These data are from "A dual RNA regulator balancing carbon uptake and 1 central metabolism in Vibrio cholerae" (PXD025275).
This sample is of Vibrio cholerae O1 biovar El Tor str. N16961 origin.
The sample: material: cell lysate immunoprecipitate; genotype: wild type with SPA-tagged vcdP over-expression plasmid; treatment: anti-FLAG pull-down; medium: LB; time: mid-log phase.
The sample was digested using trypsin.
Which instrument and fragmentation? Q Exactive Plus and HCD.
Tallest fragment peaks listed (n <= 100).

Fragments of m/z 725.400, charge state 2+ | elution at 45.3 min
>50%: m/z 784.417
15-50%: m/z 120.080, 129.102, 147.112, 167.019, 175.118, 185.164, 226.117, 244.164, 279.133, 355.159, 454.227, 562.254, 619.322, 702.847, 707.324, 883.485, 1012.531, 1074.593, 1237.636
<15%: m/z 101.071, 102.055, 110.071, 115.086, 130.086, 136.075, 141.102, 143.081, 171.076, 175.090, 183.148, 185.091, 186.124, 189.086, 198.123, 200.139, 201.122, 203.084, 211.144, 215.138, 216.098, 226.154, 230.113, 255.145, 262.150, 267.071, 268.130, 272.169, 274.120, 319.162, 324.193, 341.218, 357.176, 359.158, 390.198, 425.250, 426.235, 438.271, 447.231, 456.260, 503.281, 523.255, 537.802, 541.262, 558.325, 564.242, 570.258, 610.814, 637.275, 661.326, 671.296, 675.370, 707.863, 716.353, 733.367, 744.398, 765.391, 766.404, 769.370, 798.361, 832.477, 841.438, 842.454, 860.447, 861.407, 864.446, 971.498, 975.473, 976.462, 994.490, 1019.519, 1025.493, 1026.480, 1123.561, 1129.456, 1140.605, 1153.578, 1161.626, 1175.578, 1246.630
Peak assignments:
- immonium Q, 101.071
- immonium E, 102.055
- y1-H2O, 129.102
- y1-NH3, 130.086
- y1, 147.112
- a2, 185.164
- y2-H2O, 226.154
- y2, 244.164
- internal PQE, 355.159
- internal QEV, 357.176
- b4, 438.271
- internal PQEV, 454.227
- internal PEAAAT, 541.262
- y6, 558.325
- y12-NH3²⁺, 610.814
- y12²⁺, 619.322
- y8-H2O, 766.404
- y8, 784.417
- y9, 883.485
- y10, 1012.531
- y11-NH3, 1123.561
- y12, 1237.636
Shortlist: {"VIPQEVPEAAATPK": 0.99}
PTMs: none
Formula: C65H108N16O21
Monoisotopic mass: 1448.7875 Da
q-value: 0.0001
Neutral mass: 1448.785 Da
Residues whose order the peaks leave open: V1-I2, P3-Q4, P7-E8, A9-T12